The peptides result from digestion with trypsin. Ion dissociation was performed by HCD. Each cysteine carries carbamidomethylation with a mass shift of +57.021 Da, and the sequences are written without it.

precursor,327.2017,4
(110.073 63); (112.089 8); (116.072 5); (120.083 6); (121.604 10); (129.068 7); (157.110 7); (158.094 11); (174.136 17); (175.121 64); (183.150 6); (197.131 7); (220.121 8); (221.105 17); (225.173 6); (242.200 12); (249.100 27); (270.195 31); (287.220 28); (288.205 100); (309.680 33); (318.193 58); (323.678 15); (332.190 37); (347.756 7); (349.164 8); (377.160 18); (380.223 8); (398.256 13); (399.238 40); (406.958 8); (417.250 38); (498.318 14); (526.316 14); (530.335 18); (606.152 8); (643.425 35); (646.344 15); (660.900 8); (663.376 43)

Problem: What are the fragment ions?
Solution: 288.205 y2; 175.121 y1; 110.073 imm H; 663.376 b5; 399.238 y3-H2O; 417.250 y3; 332.190 b5++; 643.425 y5; 270.195 b2; 530.335 y4; 323.678 b5-NH3++; 646.344 b5-NH3; 526.316 b4; 498.318 a4; 398.256 b3; 242.200 a2; 158.094 y1-NH3; 380.223 b6-NH3++; 112.089 imm R-NH3; 157.110 y1-H2O

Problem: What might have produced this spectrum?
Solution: {"RLQQHLLEIR": "firm, 99%"}

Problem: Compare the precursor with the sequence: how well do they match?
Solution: Taking 327.1992 as the calculated m/z, the error equals +7.6 ppm.